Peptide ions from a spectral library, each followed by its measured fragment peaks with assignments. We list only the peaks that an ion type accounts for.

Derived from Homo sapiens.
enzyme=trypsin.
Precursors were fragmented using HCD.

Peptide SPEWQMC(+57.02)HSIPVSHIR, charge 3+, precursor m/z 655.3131
110.0711 11 H immonium
157.0972 25 a2
159.0916 8 W immonium
173.1285 13 internal SI-28
175.1189 11 y1
185.0921 20 b2
199.1077 7 internal PE-28
201.1232 4 internal SI
225.0982 4 internal HS
227.1026 10 internal PE
296.1242 5 b3-18
298.0970 3 internal C(+57.02)H
314.1346 14 b3
315.1463 6 internal WQ
354.7110 8 y6(2+)
425.2616 4 y3
426.1763 4 internal EWQ-18
444.1863 3 internal EWQ
512.2935 15 y4
519.6987 6 b8-18(2+)
528.7045 7 b8(2+)
534.3036 3 internal PVSHI
563.2148 4 b9-18(2+)
611.3623 7 y5
691.3887 5 y6-17
708.4148 100 y6
821.4993 12 y7
825.9024 4 y13(2+)
881.4115 5 y14-18(2+)
908.5302 15 y8
1045.5919 9 y9
1205.6213 5 y10
1336.6606 3 y11
Est. probability: 99%

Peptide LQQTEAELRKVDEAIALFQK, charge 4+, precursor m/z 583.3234
101.0711 36 Q immonium
102.0551 29 E immonium
120.0810 100 F immonium
129.1022 62 y1-18
130.0863 36 y1-17
147.1126 60 y1
225.1230 45 b2-17
242.1498 85 b2
257.1606 23 y2-18
258.1449 42 y2-17
275.1707 24 y2
422.2384 57 y3
535.3254 43 y4
606.3603 96 y5
654.3657 33 y17(3+)
697.3742 23 b12-18(2+)
719.4578 30 y6
865.9867 22 y15(2+)
919.5165 19 y8
930.5098 17 y16(2+)
931.0163 24 y16(2+) M+1
Est. probability: 99%

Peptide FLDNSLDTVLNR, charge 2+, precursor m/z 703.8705
120.0817 100 F immonium
175.1198 19 y1
183.1138 6 internal SL-18
201.1244 6 internal SL
230.0785 9 internal DN
233.1660 84 a2
261.1609 19 b2
272.1369 10 y2-17
289.1636 14 y2
299.0999 12 internal DNS-18
317.1112 6 internal DNS
385.2193 6 y3-17
402.2483 30 y3
501.3163 22 y4
602.3655 84 y5
699.3838 11 y6-18
717.3926 72 y6
830.4787 33 y7
917.5104 26 y8
1014.5236 12 y9-17
1031.5538 25 y9
1128.5656 5 y10-18
1129.5597 16 y10-17
1146.5825 40 y10
Est. probability: 99%

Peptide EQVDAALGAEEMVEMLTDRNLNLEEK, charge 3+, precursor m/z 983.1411
101.0713 5 Q immonium
102.0551 13 a1
129.0659 37 internal GA
129.1023 8 y1-18
130.0867 4 y1-17
147.1129 8 y1
187.0711 6 internal DA
201.0868 5 internal AE
215.1024 6 internal VD
230.1134 6 a2
240.0977 78 b2-18
241.0816 13 b2-17
258.1084 82 b2
258.1438 10 y2-18
276.1559 15 y2
286.1388 12 internal VDA
339.1668 21 b3-18
357.1765 15 b3
371.1920 6 internal DAAL
387.1495 6 internal GAEE
387.1887 5 y3-18
405.1982 10 y3
454.1922 41 b4-18
518.2808 8 y4
525.2305 51 b5-18
543.2427 7 b5
586.2792 4 a6
596.2667 27 b6-18
614.2786 15 b6
632.3300 9 y5
727.3575 6 b7
917.9513 8 y15(2+)
1015.5554 15 y8
1046.9976 17 y17(2+)
1082.5143 19 y18(2+)
1102.5117 6 y19-17(2+)
1111.0269 100 y19(2+)
1130.5636 5 y9
1167.5692 53 y20(2+)
1168.0709 83 y20(2+) M+1
1203.0933 38 y21(2+)
1203.5913 66 y21(2+) M+1
1231.6183 10 y10
1238.6096 31 y22(2+)
1287.6160 3 y23-17(2+)
1296.1284 31 y23(2+)
1344.7037 8 y11
1345.6674 19 y24(2+)
1475.7378 7 y12
1604.7739 6 y13
1605.7855 7 y13 M+1
Est. probability: 99%

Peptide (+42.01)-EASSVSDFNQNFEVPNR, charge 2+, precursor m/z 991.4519
175.1179 18 y1
215.1021 3 a2
225.0859 8 b2-18
243.0971 8 b2
272.1323 2 y2-17
312.1185 8 b3-18
330.1270 4 b3
368.2050 2 y3-18
369.1861 11 y3-17
386.2122 100 y3
399.1494 20 b4-18
485.2818 23 y4
498.2173 10 b5-18
505.2009 2 internal DFNQ
614.3243 12 y5
761.3876 4 y6
875.4269 4 y7
1003.4897 3 y8
1117.5348 14 y9
1264.6095 13 y10
1265.6036 14 y10 M+1
1379.6346 8 y11
1380.6345 9 y11 M+1
1449.6217 3 y12-17
1466.6580 36 y12
Est. probability: 99%